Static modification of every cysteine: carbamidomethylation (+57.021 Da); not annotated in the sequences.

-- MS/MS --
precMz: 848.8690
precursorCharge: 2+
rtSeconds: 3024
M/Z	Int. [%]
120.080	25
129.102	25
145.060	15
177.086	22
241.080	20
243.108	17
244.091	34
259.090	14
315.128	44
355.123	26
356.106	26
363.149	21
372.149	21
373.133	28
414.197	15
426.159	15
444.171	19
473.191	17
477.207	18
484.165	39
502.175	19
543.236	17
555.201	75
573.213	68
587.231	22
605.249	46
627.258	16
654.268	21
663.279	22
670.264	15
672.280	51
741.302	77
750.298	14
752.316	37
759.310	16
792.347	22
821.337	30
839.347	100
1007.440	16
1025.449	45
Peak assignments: imm. F (120.080) | int GS (145.060) | y2 (177.086) | b2-H2O (241.080) | int GGQ (243.108) | int DQ (244.091) | b2 (259.090) | int DQA (315.128) | int EDQ-H2O (355.123) | b3-H2O (356.106) | y4 (363.149) | int GGQE (372.149) | int EDQ (373.133) | int DQAV (414.197) | int EDQA (444.171) | y5-H2O (473.191) | b4-H2O (484.165) | b4 (502.175) | b5-H2O (555.201) | b5 (573.213) | y7 (605.249) | b6-H2O (654.268) | b6 (672.280) | b7-H2O (741.302) | y8 (752.316) | b7 (759.310) | y9-H2O (821.337) | y9 (839.347) | y11-H2O (1007.440) | y11 (1025.449)
Candidates, best first:
1. EEDQAVSVSFGGQEGSA - 99%
Modified residues: none; Molecular formula: C69H105N19O31; Calculated mass: 1695.7224 Da; Error: +0.6 ppm; Explained intensity: 84%; Backbone bonds with an ion: 10 of 16; Protein: Alpha-defensin 22 (Defa22, Q8C1N8); Position in protein: 37-53; Neutral mass: 1695.723 Da; Residues the ladder does not order: D3-Q4, G11-Q13, E14-G15, S16-A17

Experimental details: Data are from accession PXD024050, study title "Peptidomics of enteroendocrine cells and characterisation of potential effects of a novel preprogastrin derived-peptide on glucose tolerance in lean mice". The sample material stems from Mus musculus. No protease digestion was performed before the peptides were measured. Spectra were acquired on Q Exactive.